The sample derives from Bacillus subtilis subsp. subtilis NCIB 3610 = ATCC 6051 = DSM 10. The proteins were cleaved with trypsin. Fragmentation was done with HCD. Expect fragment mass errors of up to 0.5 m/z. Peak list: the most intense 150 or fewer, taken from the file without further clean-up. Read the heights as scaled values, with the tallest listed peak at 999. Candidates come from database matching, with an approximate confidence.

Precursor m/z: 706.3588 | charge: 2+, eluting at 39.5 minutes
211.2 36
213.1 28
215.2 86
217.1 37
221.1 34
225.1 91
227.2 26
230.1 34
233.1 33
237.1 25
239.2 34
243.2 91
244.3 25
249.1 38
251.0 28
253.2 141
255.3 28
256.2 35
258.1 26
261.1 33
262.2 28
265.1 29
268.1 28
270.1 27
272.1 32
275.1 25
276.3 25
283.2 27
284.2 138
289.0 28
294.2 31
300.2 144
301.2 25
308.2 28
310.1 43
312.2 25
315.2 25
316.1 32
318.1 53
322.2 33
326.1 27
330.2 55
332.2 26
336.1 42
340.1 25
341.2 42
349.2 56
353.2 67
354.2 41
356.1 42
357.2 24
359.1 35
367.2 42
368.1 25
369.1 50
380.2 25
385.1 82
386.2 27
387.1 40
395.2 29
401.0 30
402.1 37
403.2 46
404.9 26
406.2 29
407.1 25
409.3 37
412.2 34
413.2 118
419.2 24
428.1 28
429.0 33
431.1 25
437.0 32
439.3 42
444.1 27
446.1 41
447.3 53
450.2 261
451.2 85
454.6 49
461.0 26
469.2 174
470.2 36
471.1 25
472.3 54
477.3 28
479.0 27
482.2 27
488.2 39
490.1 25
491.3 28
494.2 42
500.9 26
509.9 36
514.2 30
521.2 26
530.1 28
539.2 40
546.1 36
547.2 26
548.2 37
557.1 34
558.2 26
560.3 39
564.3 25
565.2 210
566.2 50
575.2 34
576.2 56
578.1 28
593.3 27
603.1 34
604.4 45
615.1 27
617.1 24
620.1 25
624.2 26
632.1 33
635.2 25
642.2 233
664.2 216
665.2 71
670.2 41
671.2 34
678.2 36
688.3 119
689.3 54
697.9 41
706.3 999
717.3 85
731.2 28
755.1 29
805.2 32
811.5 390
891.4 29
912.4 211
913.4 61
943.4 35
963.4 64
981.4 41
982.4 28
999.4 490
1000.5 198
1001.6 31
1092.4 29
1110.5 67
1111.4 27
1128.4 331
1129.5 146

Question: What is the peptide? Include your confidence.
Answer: LGIESTFVDTSSR
Probability correct: 99%

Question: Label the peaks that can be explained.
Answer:
a3: 256.2
b3: 284.2
y3: 349.2
a4: 385.1
b4-H2O: 395.2
b4: 413.2
y4: 450.2
y4+i: 451.2
b5-H2O: 482.2
y5: 565.2
y5+i: 566.2
y6: 664.2
y6+i: 665.2
y7: 811.5
y8: 912.4
y8+i: 913.4
y9-H2O: 981.4
y9: 999.4
y9+i: 1000.5
y10-H2O: 1110.5
y10: 1128.4
y10+i: 1129.5